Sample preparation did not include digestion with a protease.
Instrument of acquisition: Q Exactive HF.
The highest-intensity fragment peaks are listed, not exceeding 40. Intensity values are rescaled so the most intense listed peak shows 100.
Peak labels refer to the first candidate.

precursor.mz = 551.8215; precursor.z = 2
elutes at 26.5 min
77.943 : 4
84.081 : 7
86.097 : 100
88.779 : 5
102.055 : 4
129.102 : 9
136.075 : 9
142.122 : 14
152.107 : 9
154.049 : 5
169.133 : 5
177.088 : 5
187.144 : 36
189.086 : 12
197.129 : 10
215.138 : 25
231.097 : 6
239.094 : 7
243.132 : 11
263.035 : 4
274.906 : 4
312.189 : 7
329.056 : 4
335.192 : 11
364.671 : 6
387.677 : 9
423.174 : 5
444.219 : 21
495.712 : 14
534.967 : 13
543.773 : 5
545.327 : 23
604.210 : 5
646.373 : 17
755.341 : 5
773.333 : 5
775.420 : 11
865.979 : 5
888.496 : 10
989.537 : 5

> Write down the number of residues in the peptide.
Peptide length = 10 residues.

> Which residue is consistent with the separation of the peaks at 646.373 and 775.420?
The separation is 129.047, consistent with glutamate (E) at residue mass 129.043.

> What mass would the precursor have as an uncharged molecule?
It comes to 1101.628 Da, via (m/z − 1.00728) × 2.

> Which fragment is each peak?
335.192 -> y3, 545.327 -> y5, 646.373 -> y6, 775.420 -> y7, 888.496 -> y8, 989.537 -> y9, 215.138 -> b2, 129.102 -> y1-H2O, 197.129 -> b2-H2O, 187.144 -> a2, 189.086 -> internal TS, 231.097 -> internal ET, 243.132 -> internal LE, 312.189 -> internal TPL, 84.081 -> imm. K-NH3, 86.097 -> imm. L/I, 102.055 -> imm. E

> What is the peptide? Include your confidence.
  LTLETPLTSK | 99%